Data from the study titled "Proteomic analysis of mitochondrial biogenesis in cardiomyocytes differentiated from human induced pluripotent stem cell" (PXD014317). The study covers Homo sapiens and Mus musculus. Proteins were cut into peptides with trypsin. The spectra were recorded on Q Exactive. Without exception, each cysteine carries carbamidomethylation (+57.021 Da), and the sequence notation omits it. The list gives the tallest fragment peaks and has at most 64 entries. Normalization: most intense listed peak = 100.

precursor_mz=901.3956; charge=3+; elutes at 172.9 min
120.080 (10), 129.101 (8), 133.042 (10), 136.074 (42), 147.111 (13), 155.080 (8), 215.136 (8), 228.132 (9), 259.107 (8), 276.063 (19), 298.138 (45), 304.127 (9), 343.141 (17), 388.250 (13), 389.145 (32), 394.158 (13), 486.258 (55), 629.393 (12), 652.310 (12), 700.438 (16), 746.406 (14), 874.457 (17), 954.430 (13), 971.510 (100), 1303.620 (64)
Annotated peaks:
147.111  y1 +K
388.250  y4 +AGI
746.406  y8
874.457  y10 +GA
971.510  y11 +P
486.258  y11²⁺
129.101  y1-H2O
155.080  int. PG
228.132  int. VAG
133.042  immonium C(cam)
136.074  immonium Y
Best match: MTEEPLM[+15.9949]CAYCVTEPGAGSDVAGIK (low) or M[+15.9949]TEEPLMCAYCVTEPGAGSDVAGIK (very low)
Precursor neutral mass: 2701.165 Da